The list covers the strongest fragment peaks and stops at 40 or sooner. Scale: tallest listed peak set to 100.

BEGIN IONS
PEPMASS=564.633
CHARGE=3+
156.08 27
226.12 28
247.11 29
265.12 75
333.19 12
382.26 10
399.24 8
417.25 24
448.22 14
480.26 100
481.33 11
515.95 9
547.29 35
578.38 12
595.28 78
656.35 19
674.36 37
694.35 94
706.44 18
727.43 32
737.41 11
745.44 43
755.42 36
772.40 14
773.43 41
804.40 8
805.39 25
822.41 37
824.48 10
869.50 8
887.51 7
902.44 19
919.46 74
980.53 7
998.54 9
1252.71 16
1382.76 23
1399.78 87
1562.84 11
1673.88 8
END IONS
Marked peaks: y4 = 480.26, y6 = 694.35, y12 = 1399.78, y5 = 595.28, a2 = 265.12, y8 = 919.46, a6 = 745.44, b6 = 773.43, b5 = 674.36, y7 = 822.41, b6-H2O = 755.42, internal PQ = 226.12, y7-NH3 = 805.39, y12-NH3 = 1382.76, b5-H2O = 656.35, y8-NH3 = 902.44, internal PRKVPQ = 706.44, internal PRKVP = 578.38, y13 = 1562.84, internal PRKV = 481.33, internal PRK = 382.26, b8 = 998.54, y7-H2O = 804.40, b8-H2O = 980.53
Peptide matches:
* EYPRKVPQVDGTRF	99%
PTMs: none | Formula: C76H118N22O22 | Explained intensity: 77% | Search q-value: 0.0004 | Protein: Cytochrome b-c1 complex subunit 1, mitochondrial (ucr-1, P98080) | Measured neutral mass: 1690.877 Da | Residues whose order the peaks leave open: P3-K5, G11-F14

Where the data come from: The material is from Caenorhabditis elegans. Experimental condition: strain: syp-4::ha(ie29); gfp::cosa-1(meIs8); genotype: HA-tagged SYP-4, GFP-tagged COSA-1; material: meiotic nuclei from germline; time: young adult (48 hours after L1); medium: peptone-enriched nematode growth medium with E. coli OP50; treatment: bait: anti-HA antibody (SYP-4::HA); extract: anti-HA immunoprecipitation, in-gel digestion. Proteins were proteolysed with chymotrypsin.